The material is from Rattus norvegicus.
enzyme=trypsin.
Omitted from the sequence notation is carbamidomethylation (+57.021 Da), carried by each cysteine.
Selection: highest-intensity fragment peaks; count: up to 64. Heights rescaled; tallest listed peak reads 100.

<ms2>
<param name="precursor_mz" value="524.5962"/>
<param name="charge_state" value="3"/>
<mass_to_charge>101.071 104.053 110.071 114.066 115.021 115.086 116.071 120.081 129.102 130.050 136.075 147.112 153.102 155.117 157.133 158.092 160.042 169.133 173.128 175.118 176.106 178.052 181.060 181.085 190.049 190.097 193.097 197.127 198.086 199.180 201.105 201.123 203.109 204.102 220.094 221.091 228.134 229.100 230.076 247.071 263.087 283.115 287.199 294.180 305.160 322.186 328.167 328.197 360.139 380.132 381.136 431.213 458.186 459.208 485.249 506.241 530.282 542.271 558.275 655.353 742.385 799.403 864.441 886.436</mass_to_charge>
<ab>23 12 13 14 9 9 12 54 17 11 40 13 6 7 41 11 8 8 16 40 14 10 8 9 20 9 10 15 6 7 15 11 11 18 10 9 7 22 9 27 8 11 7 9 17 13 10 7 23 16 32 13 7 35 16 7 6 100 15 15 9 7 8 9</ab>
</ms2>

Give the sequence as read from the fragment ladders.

Precursor (3+) at m/z 524.5962: neutral mass 1570.767 Da.

From the C-terminus, the y series, with water plus one proton (19.018) as its origin:
y1 175.118: +156.100 = R
y2 322.186: +147.068 = F
y3 485.249: +163.063 = Y
y4 542.271: +57.022 = G
y5 655.353: +113.082 = L/I
y6 742.385: +87.032 = S
y7 799.403: +57.018 = G
y8 886.436: +87.033 = S
Difference between MH+ and the last y ion: 685.34 = an open gap

b ladder as read from the N-terminus, with a proton (1.007) as the base:
b2 197.127: +196.120 = possibly P + V (order not shown)
b3 328.167: +131.040 = M
b4 459.208: +131.041 = M
b5 558.275: +99.067 = V

Joining the ladders at b 558.275 and y 886.436: 128.07 = Q

Combined: <196.120>MMVQSGSLGYFR. These steps give only the mass of each gap. L stands for leucine or isoleucine, which have the same mass.

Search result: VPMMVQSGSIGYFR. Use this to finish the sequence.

VP weighs 196.121, for the gap of 196.120.
The peptide's calculated mass is 1570.764 Da.

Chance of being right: 99%
Annotated peaks: 101.071: Q immonium; 104.053: M immonium; 120.081: F immonium; 136.075: Y immonium; 158.092: y1-17; 169.133: a2; 173.128: internal SI-28; 175.118: y1; 193.097: internal GY-28; 197.127: b2; 201.105: internal PM-28; 201.123: internal SI; 221.091: internal GY; 228.134: internal VQ; 229.100: internal PM; 263.087: internal MM; 305.160: y2-17; 322.186: y2; 328.167: b3; 360.139: internal PMM; 431.213: a4; 459.208: b4; 485.249: y3; 530.282: a5; 542.271: y4; 558.275: b5; 655.353: y5; 742.385: y6; 799.403: y7; 886.436: y8